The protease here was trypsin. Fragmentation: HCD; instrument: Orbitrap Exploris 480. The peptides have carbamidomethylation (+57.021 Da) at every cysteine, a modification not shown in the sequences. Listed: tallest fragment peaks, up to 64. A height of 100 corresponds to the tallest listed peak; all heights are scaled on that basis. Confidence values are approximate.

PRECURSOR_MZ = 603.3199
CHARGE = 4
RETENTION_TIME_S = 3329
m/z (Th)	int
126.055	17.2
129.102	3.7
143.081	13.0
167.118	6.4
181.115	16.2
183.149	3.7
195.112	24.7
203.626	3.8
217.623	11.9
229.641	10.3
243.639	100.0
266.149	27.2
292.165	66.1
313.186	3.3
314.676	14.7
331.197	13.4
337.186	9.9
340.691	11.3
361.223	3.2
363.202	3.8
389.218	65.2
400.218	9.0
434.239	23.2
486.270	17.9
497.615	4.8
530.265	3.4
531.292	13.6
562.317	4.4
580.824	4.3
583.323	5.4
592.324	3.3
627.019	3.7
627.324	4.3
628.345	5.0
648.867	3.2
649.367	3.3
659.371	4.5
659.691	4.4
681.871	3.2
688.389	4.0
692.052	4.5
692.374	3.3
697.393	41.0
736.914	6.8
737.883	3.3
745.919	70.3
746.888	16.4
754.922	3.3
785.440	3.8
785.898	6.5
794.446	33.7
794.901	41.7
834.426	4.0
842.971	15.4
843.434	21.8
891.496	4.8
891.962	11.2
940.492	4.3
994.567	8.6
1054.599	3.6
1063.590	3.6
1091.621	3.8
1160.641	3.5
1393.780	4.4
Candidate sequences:
  AAPPPPPPPPPLESSPRVKS(ph)PSK (confidence 0.80)
  AAPPPPPPPPPLESS(ph)PRVKSPSK (confidence 0.05)
  AAPPPPPPPPPLES(ph)SPRVKSPSK (confidence 0.05)
The doubt is over which residue is modified.
Measured neutral mass: 2409.250 Da
Interpreted peaks, assuming the first:
129.102 y(1)-H2O
143.081 b(2)
167.118 int PP-CO
195.112 int PP
266.149 int APP
292.165 int PPP
313.186 y(3)-H2O
331.197 y(3)
337.186 b(4)
363.202 int APPP
389.218 int PPPP
400.218 y(4)-H3PO4
434.239 b(5)
486.270 int PPPPP
531.292 b(6)
583.323 int PPPPPP
592.324 y(11)-H3PO4²⁺
627.324 y(17)³⁺
628.345 b(7)
648.867 y(12)-H3PO4²⁺
649.367 y(12)-H3PO4²⁺ 13C
697.393 y(13)-H3PO4²⁺
745.919 y(14)-H3PO4²⁺
785.898 y(14)-H2O²⁺
794.446 y(15)-H3PO4²⁺
794.901 y(14)²⁺
834.426 y(15)-H2O²⁺
842.971 y(16)-H3PO4²⁺
843.434 y(15)²⁺
891.496 y(17)-H3PO4²⁺
891.962 y(16)²⁺
940.492 y(17)²⁺
1054.599 y(10)-H3PO4
1393.780 y(13)-H3PO4